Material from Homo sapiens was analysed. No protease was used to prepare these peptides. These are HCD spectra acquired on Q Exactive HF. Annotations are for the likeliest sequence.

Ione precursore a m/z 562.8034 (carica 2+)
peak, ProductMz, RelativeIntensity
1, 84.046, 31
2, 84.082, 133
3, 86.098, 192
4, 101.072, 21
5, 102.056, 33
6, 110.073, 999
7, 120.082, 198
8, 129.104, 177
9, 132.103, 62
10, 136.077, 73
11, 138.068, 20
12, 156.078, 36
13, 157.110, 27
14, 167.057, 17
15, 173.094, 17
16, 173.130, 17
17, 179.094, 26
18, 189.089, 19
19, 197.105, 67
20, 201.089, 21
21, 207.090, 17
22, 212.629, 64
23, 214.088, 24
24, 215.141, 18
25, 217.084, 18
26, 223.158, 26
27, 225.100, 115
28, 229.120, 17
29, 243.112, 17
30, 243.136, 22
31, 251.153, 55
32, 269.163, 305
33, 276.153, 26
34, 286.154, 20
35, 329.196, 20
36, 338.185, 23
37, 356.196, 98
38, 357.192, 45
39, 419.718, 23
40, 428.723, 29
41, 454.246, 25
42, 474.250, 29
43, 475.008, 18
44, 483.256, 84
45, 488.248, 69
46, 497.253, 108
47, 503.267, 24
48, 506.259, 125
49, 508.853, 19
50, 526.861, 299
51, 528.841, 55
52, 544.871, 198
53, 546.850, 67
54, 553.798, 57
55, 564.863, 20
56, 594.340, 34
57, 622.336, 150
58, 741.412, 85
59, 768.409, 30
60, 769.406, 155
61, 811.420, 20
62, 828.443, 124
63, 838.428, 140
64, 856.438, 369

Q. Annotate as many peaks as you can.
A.
132.103,y(1) +L
269.163,y(2) +H
356.196,y(3) +S
503.267,y(4) +F
768.409,y(7) +PPA
286.154,b(2) +RE
357.192,b(3) +A
454.246,b(4) +P
276.153,b(5)²⁺ +P
622.336,b(6) +A
769.406,b(7) +F
856.438,b(8) +S
428.723,b(8)²⁺
497.253,b(9)²⁺ +H
251.153,y(2)-H2O
338.185,y(3)-H2O
838.428,b(8)-H2O
419.718,b(8)-H2O²⁺
488.248,b(9)-H2O²⁺
329.196,a(3)
594.340,a(6)
741.412,a(7)
828.443,a(8)
553.798,prec-H2O²⁺
173.094,EA-CO internal
197.105,SH-CO internal
201.089,EA internal
207.090,SH-H2O internal
225.100,SH internal
84.046,immonium E-H2O
86.098,immonium L/I
102.056,immonium E
110.073,immonium H
120.082,immonium F

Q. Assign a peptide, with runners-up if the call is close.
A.
1. REAPPAFSHL: near certain, 99%

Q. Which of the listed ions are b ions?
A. b2, b3, b4, b5, b6, b7, b8 and b9.